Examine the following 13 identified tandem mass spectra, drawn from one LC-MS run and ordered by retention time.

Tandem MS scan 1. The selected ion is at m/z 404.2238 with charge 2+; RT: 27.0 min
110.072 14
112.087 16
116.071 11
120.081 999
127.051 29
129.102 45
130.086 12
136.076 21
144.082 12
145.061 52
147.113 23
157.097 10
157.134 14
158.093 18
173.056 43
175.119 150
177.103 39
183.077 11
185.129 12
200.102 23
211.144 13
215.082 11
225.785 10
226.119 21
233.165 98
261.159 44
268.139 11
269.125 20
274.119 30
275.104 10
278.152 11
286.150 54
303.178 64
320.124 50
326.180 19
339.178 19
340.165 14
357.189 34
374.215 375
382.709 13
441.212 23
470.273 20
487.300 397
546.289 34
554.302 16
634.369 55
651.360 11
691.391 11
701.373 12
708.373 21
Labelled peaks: 129.102 -> a2; 130.086 -> y1-NH3; 136.076 -> imm Y; 147.113 -> y1; 157.097 -> b2; 278.152 -> y2; 326.180 -> y5^2+; 441.212 -> y3; 554.302 -> y4; 651.360 -> y5; 708.373 -> y6
Proposed peptide: VGPLYMK
Estimated probability: 0.90
Alternative assignments: none found

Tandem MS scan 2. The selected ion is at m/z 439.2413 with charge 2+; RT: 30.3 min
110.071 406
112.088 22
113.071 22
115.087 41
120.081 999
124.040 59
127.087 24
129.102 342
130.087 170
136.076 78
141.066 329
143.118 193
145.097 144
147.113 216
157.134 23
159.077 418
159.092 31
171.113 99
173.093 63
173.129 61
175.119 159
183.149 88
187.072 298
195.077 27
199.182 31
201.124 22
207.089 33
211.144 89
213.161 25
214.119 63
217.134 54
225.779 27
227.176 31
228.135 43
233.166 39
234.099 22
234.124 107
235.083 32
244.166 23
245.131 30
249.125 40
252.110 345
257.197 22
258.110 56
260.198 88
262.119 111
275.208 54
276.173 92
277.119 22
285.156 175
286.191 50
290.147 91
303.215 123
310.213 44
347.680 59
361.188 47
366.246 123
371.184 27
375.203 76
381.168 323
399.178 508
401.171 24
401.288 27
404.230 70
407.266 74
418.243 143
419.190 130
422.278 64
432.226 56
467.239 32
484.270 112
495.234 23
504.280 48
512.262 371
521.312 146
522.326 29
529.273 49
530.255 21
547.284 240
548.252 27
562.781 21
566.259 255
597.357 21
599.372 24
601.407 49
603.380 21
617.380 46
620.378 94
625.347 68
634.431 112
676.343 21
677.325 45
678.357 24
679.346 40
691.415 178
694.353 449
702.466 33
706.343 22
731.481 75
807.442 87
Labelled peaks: 120.081 -> imm F; 129.102 -> y1-H2O; 130.087 -> y1-NH3; 147.113 -> y1; 159.077 -> a2; 187.072 -> b2; 258.110 -> b3; 260.198 -> y2; 285.156 -> AVN internal; 361.188 -> VNF internal; 375.203 -> NFL internal; 407.266 -> y3; 432.226 -> AVNF internal; 504.280 -> y4-NH3; 521.312 -> y4; 620.378 -> y5; 691.415 -> y6
Proposed peptide: GEAVNFLK
Estimated probability: 0.99
Alternative assignments: none found

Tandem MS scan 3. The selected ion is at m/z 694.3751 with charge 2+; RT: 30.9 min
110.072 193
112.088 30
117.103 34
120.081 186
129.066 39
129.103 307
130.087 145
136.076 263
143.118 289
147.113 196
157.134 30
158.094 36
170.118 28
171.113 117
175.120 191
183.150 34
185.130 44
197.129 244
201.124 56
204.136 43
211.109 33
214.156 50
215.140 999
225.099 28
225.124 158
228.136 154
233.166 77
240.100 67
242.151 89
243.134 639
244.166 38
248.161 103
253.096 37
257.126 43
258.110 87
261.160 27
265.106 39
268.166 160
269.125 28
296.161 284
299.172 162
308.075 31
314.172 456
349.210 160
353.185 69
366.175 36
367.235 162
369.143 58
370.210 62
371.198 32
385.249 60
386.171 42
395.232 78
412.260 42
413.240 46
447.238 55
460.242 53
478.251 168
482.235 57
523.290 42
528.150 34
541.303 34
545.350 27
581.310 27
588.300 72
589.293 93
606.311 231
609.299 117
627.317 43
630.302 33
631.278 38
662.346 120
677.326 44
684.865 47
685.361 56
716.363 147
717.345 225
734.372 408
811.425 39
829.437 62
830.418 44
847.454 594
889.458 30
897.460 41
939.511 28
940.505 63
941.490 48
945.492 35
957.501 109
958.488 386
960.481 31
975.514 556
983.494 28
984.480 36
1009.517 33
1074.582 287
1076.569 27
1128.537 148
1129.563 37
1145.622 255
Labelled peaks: 129.103 -> y1-H2O; 130.087 -> y1-NH3; 143.118 -> AV-CO internal; 147.113 -> y1; 157.134 -> LA-CO internal; 171.113 -> AV internal; 185.130 -> LA internal; 214.156 -> QI-CO internal; 215.140 -> a2; 225.124 -> b2-H2O; 228.136 -> VQ internal; 240.100 -> QE-H2O internal; 242.151 -> QI internal; 243.134 -> b2; 248.161 -> y2; 257.126 -> QQ internal; 258.110 -> QE internal; 296.161 -> b3-H2O; 299.172 -> AVQ internal; 314.172 -> b3; 349.210 -> y3; 370.210 -> QIQ internal; 386.171 -> QQE internal; 395.232 -> b4-H2O; 412.260 -> LAVQ internal; 413.240 -> b4; 460.242 -> y4-H2O; 478.251 -> y4; 523.290 -> b5-H2O; 541.303 -> b5; 588.300 -> y5-H2O; 606.311 -> y5; 716.363 -> y6-H2O; 717.345 -> y6-NH3; 734.372 -> y6; 829.437 -> y7-H2O; 847.454 -> y7; 957.501 -> y8-H2O; 958.488 -> y8-NH3; 975.514 -> y8; 1074.582 -> y9; 1145.622 -> y10
Proposed peptide: ELAVQIQQETTK
Estimated probability: 0.99
Alternative assignments: none found

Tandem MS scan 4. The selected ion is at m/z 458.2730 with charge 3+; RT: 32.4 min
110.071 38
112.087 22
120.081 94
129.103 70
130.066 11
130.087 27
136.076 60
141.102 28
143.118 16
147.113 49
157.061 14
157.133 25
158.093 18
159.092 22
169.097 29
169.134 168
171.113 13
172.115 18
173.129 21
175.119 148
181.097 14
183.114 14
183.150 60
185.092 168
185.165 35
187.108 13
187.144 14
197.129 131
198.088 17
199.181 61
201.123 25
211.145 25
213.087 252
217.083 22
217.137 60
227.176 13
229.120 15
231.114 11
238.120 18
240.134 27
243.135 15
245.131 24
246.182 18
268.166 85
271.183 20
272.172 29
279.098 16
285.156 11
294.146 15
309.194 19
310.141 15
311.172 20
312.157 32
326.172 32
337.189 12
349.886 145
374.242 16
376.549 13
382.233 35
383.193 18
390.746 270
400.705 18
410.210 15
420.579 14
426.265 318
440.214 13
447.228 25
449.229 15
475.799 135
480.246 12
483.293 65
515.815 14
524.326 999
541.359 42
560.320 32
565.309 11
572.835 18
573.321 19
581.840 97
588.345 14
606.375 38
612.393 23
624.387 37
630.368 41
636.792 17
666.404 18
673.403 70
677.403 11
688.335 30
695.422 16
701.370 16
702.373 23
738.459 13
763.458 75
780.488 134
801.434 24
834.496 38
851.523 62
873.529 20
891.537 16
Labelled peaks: 112.087 -> imm R-NH3; 141.102 -> AP-CO internal; 143.118 -> VA-CO internal; 158.093 -> y1-NH3; 169.097 -> AP internal; 169.134 -> PV-CO internal; 171.113 -> VA internal; 175.119 -> y1; 183.150 -> a2; 185.092 -> PD-CO internal; 197.129 -> PV internal; 211.145 -> b2; 213.087 -> PD internal; 240.134 -> APA internal; 268.166 -> PVA internal; 271.183 -> y4^2+; 310.141 -> PDP internal; 311.172 -> APAA internal; 312.157 -> DPV internal; 326.172 -> b3; 337.189 -> PAAP internal; 349.886 -> y10^3+; 382.233 -> y7-NH3^2+; 383.193 -> DPVA internal; 390.746 -> y7^2+; 420.579 -> y12^3+; 426.265 -> y8^2+; 475.799 -> y9^2+; 480.246 -> PDPVA internal; 515.815 -> y10-NH3^2+; 524.326 -> y10^2+; 541.359 -> y4; 572.835 -> y11-H2O^2+; 573.321 -> y11-NH3^2+; 581.840 -> y11^2+; 606.375 -> PAAPLR internal; 612.393 -> y5; 630.368 -> y12^2+; 666.404 -> y6-NH3; 763.458 -> y7-NH3; 780.488 -> y7; 834.496 -> y8-NH3; 851.523 -> y8
Proposed peptide: LPDPVAPAAPLRR
Estimated probability: 0.99
Alternative assignments: none found

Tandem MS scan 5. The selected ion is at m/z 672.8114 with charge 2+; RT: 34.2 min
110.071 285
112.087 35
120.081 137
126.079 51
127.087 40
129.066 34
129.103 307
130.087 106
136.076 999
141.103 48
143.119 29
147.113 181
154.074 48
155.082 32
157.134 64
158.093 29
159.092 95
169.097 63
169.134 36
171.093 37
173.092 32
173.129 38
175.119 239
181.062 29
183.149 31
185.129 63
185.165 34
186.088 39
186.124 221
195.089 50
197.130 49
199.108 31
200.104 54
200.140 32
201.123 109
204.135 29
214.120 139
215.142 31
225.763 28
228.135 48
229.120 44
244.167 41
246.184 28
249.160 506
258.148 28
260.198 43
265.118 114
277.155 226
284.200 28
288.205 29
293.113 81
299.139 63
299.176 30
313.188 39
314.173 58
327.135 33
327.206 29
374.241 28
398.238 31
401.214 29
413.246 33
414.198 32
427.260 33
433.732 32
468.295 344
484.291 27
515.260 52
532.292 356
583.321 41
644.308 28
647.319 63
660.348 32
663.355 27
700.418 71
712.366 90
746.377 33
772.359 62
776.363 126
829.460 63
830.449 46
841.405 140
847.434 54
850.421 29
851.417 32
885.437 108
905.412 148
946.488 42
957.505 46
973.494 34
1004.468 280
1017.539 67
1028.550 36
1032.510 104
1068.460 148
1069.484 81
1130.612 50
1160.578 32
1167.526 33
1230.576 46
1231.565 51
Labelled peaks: 112.087 -> imm R-NH3; 136.076 -> imm Y; 158.093 -> y1-NH3; 175.119 -> y1; 249.160 -> a2; 277.155 -> b2; 288.205 -> y2; 468.295 -> y4-CH4SO; 532.292 -> y4; 583.321 -> y5-CH4SO; 647.319 -> y5; 712.366 -> y6-CH4SO; 776.363 -> y6; 841.405 -> y7-CH4SO; 905.412 -> y7; 1004.468 -> y8-CH4SO; 1068.460 -> y8; 1167.526 -> y9-CH4SO
Proposed peptide: LYYEEDPM[+15.9949]LR
Estimated probability: 0.99
Alternative assignments: none found

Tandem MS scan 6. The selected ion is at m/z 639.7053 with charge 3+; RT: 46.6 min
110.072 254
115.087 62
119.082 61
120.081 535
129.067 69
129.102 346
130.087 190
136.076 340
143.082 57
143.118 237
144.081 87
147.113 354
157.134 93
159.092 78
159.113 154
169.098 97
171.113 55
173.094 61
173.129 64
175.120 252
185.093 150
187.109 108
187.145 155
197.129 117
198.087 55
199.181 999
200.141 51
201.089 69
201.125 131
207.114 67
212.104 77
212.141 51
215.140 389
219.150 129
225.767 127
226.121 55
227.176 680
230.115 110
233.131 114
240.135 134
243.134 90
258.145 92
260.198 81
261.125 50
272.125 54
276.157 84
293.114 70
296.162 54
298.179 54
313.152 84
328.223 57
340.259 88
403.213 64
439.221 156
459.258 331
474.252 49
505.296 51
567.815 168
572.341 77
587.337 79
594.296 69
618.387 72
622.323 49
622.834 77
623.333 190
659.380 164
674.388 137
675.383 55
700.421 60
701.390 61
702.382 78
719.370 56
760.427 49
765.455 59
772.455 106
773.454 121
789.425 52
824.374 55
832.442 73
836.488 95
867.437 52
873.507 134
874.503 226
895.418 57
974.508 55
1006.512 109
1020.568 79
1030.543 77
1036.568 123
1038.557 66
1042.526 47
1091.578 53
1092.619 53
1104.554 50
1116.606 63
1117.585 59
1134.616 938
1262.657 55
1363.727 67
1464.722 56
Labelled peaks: 129.102 -> y1-H2O; 130.087 -> y1-NH3; 136.076 -> imm Y; 147.113 -> y1; 199.181 -> a2; 200.141 -> y3-NH3^2+; 227.176 -> b2; 328.223 -> IIT internal; 340.259 -> b3; 567.815 -> y9^2+; 622.834 -> y10-H2O^2+; 623.333 -> y10-NH3^2+; 674.388 -> y5; 773.454 -> y6; 789.425 -> y13^2+; 874.503 -> y7; 1116.606 -> y9-H2O; 1117.585 -> y9-NH3; 1134.616 -> y9; 1262.657 -> y10; 1363.727 -> y11
Proposed peptide: LLIITTQPYTVEEIRK
Estimated probability: 0.98
Alternative assignments: none found
Apparently also in the isolation window: EIAEAFLGTTVK, 2+, precursor 639.85. Ions: 243.134 -> b2; 618.387 -> y6; 765.455 -> y7; 836.488 -> y8; 1036.568 -> y10

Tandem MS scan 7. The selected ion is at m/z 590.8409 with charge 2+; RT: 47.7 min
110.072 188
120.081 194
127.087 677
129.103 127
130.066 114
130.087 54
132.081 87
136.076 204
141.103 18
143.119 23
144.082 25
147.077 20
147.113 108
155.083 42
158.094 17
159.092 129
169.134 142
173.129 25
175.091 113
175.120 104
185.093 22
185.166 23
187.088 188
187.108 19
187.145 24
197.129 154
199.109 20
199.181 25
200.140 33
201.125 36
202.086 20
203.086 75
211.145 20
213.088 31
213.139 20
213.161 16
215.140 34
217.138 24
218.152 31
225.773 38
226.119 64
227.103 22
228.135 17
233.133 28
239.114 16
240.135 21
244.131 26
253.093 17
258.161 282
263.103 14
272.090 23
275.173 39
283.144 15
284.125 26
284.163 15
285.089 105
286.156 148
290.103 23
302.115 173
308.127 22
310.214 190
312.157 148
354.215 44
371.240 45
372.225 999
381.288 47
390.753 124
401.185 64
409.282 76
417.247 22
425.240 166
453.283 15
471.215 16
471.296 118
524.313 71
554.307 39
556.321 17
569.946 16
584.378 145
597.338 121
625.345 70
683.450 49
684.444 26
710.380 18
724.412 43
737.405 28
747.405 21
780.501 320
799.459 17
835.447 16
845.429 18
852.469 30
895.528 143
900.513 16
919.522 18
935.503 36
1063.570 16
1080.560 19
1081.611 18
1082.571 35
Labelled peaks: 129.103 -> y1-H2O; 130.087 -> y1-NH3; 147.113 -> y1; 159.092 -> imm W; 200.140 -> y2-H2O; 201.125 -> y2-NH3; 218.152 -> y2; 226.119 -> PGA internal; 258.161 -> a2; 275.173 -> y3; 286.156 -> b2; 310.214 -> PVL internal; 312.157 -> DPV internal; 354.215 -> y4-H2O; 372.225 -> y4; 390.753 -> y8^2+; 401.185 -> b3; 409.282 -> PVLV internal; 425.240 -> DPVL internal; 471.296 -> y5; 584.378 -> y6; 683.450 -> y7; 710.380 -> b6; 780.501 -> y8; 895.528 -> y9; 1081.611 -> y10
Proposed peptide: VWDPVLVPGAK
Estimated probability: 0.99
Alternative assignments: none found

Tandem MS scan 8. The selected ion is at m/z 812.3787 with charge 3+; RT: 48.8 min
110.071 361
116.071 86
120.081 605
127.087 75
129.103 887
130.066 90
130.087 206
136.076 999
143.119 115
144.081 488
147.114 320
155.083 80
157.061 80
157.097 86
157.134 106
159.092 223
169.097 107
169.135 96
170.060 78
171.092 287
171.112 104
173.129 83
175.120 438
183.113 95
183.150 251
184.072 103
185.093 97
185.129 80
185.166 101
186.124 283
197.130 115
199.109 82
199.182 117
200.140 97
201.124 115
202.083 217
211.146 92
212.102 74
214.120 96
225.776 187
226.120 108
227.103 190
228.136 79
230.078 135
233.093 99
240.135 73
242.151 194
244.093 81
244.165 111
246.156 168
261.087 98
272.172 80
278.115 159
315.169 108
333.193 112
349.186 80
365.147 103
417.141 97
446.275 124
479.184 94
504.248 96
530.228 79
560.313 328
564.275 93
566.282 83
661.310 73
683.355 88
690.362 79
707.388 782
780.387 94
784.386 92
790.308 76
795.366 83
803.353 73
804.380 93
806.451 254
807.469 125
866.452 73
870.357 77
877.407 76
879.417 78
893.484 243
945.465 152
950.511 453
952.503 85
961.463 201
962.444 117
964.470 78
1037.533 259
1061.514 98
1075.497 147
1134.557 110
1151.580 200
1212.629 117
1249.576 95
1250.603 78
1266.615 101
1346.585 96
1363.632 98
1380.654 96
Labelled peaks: 120.081 -> imm F; 136.076 -> imm Y; 175.120 -> y1; 214.120 -> GGV internal; 246.156 -> y2; 261.087 -> b2-NH3; 278.115 -> b2; 315.169 -> SNI internal; 365.147 -> b3; 446.275 -> y4; 479.184 -> b4; 560.313 -> y5; 690.362 -> y6-NH3; 707.388 -> y6; 806.451 -> y7; 893.484 -> y8; 950.511 -> y9; 1037.533 -> y10; 1134.557 -> y11-NH3; 1151.580 -> y11; 1249.576 -> y12-NH3; 1266.615 -> y12; 1363.632 -> y13-NH3; 1380.654 -> y13
Proposed peptide: YNSNISYGGVNDNSGSVFNSLAR
Estimated probability: 0.99
Alternative assignments: none found

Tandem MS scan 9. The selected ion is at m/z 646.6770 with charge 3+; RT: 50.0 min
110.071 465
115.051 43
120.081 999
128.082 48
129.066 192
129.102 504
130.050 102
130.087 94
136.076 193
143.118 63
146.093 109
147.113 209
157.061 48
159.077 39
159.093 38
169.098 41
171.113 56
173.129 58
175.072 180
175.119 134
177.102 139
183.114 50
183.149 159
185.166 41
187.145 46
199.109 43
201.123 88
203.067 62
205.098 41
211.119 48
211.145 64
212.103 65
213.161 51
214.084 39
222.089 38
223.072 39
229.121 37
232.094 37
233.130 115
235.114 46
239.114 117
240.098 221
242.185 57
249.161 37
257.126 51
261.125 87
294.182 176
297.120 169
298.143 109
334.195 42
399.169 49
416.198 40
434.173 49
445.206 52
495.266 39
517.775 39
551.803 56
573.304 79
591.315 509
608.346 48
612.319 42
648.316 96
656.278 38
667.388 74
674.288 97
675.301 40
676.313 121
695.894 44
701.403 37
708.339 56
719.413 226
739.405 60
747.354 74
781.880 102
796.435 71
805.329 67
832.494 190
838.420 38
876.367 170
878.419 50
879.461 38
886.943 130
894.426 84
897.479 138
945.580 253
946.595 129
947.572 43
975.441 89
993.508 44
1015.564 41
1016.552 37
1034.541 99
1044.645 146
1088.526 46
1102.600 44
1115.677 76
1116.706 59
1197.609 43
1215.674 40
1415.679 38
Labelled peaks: 120.081 -> imm F; 129.102 -> y1-H2O; 130.087 -> y1-NH3; 143.118 -> AV-CO internal; 147.113 -> y1; 169.098 -> PA internal; 171.113 -> AV internal; 177.102 -> GF-CO internal; 185.166 -> VL-CO internal; 205.098 -> GF internal; 213.161 -> VL internal; 214.084 -> SGS-H2O internal; 232.094 -> SGS internal; 239.114 -> b2-H2O; 240.098 -> b2-NH3; 242.185 -> LK internal; 257.126 -> b2; 294.182 -> y2; 297.120 -> b3-NH3; 298.143 -> PAE internal; 445.206 -> PAEF internal; 573.304 -> y5-H2O; 591.315 -> y5; 667.388 -> y12^2+; 674.288 -> b7-H2O; 695.894 -> y13^2+; 701.403 -> y6-H2O; 719.413 -> y6; 739.405 -> y14^2+; 805.329 -> b8-H2O; 832.494 -> y7; 876.367 -> b9-H2O; 945.580 -> y8; 975.441 -> b10-H2O; 1044.645 -> y9; 1088.526 -> b11-H2O; 1115.677 -> y10
Proposed peptide: QQGFSGSMAVLLKPAEFK
Estimated probability: 0.99
Alternative assignments: none found
Apparently also in the isolation window: DSPYLTHPIFSMYHTEHELLR, 4+, precursor 647.32. Ions: 175.119 -> y1; 203.067 -> b2; 796.435 -> y6; 897.479 -> y7; 1034.541 -> y8; 1197.609 -> y9; 1415.679 -> y11

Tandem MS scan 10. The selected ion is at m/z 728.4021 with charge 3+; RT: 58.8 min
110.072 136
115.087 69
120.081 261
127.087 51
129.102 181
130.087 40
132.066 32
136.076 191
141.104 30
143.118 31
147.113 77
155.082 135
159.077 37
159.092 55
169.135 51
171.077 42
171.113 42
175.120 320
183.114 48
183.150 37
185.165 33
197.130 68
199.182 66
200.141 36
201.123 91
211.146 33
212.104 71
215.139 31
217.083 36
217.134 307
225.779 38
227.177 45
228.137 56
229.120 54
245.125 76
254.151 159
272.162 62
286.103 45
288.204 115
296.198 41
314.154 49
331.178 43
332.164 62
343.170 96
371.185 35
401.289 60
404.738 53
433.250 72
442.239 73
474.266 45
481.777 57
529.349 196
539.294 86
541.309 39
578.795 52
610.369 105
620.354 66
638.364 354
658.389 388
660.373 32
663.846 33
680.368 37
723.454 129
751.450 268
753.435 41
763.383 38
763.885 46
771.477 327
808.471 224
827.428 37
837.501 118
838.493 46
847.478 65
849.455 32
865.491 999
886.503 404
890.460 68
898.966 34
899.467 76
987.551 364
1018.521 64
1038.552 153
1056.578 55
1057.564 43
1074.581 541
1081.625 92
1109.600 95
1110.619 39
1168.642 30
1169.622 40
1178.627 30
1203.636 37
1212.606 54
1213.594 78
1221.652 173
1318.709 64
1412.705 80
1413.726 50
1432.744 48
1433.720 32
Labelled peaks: 120.081 -> imm F; 127.087 -> GP-CO internal; 143.118 -> IG-CO internal; 155.082 -> GP internal; 159.077 -> a2; 169.135 -> PV-CO internal; 171.113 -> IG internal; 175.120 -> y1; 197.130 -> PV internal; 199.182 -> II-CO internal; 201.123 -> DI-CO internal; 212.104 -> b4-NH3^2+; 217.083 -> TD internal; 227.177 -> II internal; 228.137 -> IGG internal; 229.120 -> DI internal; 288.204 -> y2; 296.198 -> PVV internal; 314.154 -> PFS-H2O internal; 332.164 -> PFS internal; 343.170 -> b3; 401.289 -> y3; 404.738 -> b8^2+; 433.250 -> b9^2+; 481.777 -> b10^2+; 529.349 -> y4; 539.294 -> b5; 610.369 -> a6; 620.354 -> b6-H2O; 638.364 -> b6; 658.389 -> y5; 723.454 -> a7; 751.450 -> b7; 771.477 -> y6; 808.471 -> b8; 837.501 -> a9; 847.478 -> b9-H2O; 865.491 -> b9; 886.503 -> y7; 987.551 -> y8; 1056.578 -> y9-H2O; 1057.564 -> y9-NH3; 1074.581 -> y9; 1178.627 -> b12-H2O; 1203.636 -> y10-H2O; 1221.652 -> y10; 1318.709 -> y11; 1432.744 -> y13
Proposed peptide: EGRPVVIGGPFSTDIEQIIR
Estimated probability: 0.99
Alternative assignments: none found

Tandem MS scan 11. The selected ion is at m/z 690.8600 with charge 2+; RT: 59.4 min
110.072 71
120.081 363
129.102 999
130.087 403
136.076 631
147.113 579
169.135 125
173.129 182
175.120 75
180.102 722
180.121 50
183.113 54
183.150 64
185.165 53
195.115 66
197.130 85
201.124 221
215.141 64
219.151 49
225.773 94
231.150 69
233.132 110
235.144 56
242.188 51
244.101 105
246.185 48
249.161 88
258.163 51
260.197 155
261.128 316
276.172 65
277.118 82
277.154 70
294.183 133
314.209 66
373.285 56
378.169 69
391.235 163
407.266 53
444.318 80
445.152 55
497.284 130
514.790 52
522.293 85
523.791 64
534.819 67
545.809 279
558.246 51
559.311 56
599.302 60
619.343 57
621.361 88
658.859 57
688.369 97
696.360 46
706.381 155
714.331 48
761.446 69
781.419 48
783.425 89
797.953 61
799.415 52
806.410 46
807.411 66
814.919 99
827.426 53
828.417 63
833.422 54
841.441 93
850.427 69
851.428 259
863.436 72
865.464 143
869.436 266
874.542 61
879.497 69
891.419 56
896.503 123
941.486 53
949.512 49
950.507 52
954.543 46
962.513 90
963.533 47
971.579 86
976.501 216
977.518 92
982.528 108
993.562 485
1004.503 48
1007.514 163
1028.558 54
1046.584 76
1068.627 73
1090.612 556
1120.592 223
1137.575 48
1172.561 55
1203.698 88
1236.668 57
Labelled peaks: 120.081 -> imm F; 129.102 -> y1-H2O; 130.087 -> y1-NH3; 147.113 -> y1; 197.130 -> b2-CH4SO; 233.132 -> a2; 261.128 -> b2; 276.172 -> y2-H2O; 277.154 -> y2-NH3; 294.183 -> y2; 407.266 -> y3; 522.293 -> y4; 621.361 -> y5; 658.859 -> precursor-CH4SO^2+; 696.360 -> b7-CH4SO; 851.428 -> y7; 1007.514 -> y9; 1120.592 -> y10
Proposed peptide: LM[+15.9949]LGVDDVDLFK
Estimated probability: 0.99
Alternative assignments: none found

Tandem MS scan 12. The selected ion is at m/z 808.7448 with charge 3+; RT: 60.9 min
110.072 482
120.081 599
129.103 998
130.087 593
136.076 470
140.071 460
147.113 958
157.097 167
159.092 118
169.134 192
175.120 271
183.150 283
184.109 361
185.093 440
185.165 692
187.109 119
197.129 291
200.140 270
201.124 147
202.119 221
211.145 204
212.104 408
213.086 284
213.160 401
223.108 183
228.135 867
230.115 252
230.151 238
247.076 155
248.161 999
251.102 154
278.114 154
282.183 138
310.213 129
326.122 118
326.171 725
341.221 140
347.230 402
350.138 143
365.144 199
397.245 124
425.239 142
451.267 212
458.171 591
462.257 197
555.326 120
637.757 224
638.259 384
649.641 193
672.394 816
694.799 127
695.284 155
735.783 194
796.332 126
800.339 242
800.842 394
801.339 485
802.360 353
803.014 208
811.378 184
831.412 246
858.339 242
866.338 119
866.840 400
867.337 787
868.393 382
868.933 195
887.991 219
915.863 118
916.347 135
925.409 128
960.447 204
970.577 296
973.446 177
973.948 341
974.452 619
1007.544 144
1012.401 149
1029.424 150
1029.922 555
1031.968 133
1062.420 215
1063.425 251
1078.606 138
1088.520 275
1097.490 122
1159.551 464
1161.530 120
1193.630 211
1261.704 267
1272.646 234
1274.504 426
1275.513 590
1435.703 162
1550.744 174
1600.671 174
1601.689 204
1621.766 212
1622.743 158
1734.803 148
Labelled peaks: 110.072 -> imm H; 136.076 -> imm Y; 175.120 -> y1; 185.165 -> a2; 213.160 -> b2; 282.183 -> b3-H2O; 451.267 -> y3; 811.378 -> y13^2+; 831.412 -> y6; 960.447 -> y7; 1088.520 -> y8; 1159.551 -> y9; 1272.646 -> y10; 1435.703 -> y11; 1550.744 -> y12; 1621.766 -> y13
Proposed peptide: VLSYNILADYLAQEHQDLYR
Estimated probability: 0.99
Alternative assignments: none found

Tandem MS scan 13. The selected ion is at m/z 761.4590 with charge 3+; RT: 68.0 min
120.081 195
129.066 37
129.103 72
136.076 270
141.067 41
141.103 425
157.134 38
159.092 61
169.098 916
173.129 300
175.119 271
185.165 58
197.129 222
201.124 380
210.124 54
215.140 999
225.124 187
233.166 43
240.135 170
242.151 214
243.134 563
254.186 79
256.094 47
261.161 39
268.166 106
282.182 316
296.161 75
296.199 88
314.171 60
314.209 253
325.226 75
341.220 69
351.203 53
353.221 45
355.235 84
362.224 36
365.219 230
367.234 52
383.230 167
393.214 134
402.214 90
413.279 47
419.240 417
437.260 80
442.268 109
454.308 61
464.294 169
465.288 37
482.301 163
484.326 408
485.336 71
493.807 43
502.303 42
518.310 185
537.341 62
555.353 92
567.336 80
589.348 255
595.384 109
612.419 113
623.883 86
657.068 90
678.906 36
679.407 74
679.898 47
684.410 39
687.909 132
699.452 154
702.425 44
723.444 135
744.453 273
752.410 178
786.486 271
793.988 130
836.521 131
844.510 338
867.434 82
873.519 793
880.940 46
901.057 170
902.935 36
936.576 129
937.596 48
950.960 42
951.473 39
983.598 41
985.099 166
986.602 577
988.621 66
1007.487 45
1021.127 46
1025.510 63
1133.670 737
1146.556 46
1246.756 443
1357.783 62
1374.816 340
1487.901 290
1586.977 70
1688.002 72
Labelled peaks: 120.081 -> imm F; 141.103 -> AP-CO internal; 169.098 -> AP internal; 173.129 -> TV-CO internal; 175.119 -> y1; 197.129 -> PV internal; 201.124 -> TV internal; 215.140 -> a2; 225.124 -> b2-H2O; 233.166 -> LF-CO internal; 240.135 -> APA internal; 242.151 -> LQ internal; 243.134 -> b2; 261.161 -> LF internal; 282.182 -> LAP internal; 296.161 -> b3-H2O; 296.199 -> ITV-H2O internal; 314.171 -> b3; 314.209 -> ITV internal; 325.226 -> KPV internal; 341.220 -> y6-H2O^2+; 353.221 -> LAPA internal; 355.235 -> LQL internal; 383.230 -> PAIT internal; 393.214 -> b4-H2O; 437.260 -> y8^2+; 442.268 -> TVLQ internal; 482.301 -> PAITV internal; 484.326 -> y4; 493.807 -> y9^2+; 502.303 -> LQLF internal; 567.336 -> y10^2+; 595.384 -> PAITVL internal; 612.419 -> y5; 623.883 -> y11^2+; 657.068 -> y18^3+; 678.906 -> y12-H2O^2+; 687.909 -> y12^2+; 699.452 -> y6; 744.453 -> y13^2+; 786.486 -> y7; 793.988 -> y14^2+; 844.510 -> y15^2+; 873.519 -> y8; 901.057 -> y16^2+; 936.576 -> y17^2+; 985.099 -> y18^2+; 986.602 -> y9; 1133.670 -> y10; 1246.756 -> y11; 1357.783 -> y12-NH3; 1374.816 -> y12; 1487.901 -> y13; 1586.977 -> y14; 1688.002 -> y15
Proposed peptide: ELAPAITVLQLFLSSSKPVLR
Estimated probability: 0.90
Alternative assignments: none found

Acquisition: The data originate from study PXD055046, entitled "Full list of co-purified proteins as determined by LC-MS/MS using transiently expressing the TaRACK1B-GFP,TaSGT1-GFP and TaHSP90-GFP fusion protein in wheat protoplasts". Origin (species): Triticum aestivum. Protoplasts harvested 16 h after transfection, lysed, immunoprecipitated on beads, glycine elution; SDS lysis, overnight trypsin digestion, C18 desalting; nanoLC (Easy nLC) Q Exactive LC-MS/MS, data-dependent acquisition. Sample details: material: protoplasts; genotype: transient expression of TaSGT1-GFP; treatment: bait TaSGT1-GFP; time: 16 h after transfection; extract: immunoprecipitation eluate. The protease here was trypsin. The data were collected using HCD fragmentation.